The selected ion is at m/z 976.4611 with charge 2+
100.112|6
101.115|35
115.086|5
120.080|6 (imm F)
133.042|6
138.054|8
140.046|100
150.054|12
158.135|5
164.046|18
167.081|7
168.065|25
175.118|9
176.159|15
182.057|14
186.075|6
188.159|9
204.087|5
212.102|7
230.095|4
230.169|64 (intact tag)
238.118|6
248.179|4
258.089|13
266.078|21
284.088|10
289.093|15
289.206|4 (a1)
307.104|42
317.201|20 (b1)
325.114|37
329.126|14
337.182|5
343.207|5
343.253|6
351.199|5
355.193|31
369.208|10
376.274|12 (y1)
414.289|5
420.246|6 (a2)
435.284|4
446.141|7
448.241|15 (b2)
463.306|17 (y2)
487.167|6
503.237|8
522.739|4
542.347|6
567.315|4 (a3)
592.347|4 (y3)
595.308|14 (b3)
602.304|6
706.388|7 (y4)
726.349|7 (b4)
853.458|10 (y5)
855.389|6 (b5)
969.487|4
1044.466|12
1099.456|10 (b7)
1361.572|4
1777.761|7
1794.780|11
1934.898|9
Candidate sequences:
  [+229.1629]-SMFMEEDFNESK[+229.1629], 0.99
Modifications: a TMT 6/10/11-plex tag on the N-terminus and a TMT 6/10/11-plex tag on K12
Elemental formula: C79[13C]8H132N16[15N]2O28S2
Calculated monoisotopic mass: 1950.9109 Da
Mass error: -1.7 ppm
Intensity explained: 25%
Backbone bonds with an ion: 10 of 11
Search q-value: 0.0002
Measured neutral mass: 1950.908 Da
Stretches of unproven order: E6-D7

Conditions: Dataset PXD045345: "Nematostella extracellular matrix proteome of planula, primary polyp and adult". organism=Nematostella vectensis. Experimental condition: material: decellularized mesoglea (extracellular matrix). Protein cleavage by trypsin. The instrument used was Q Exactive.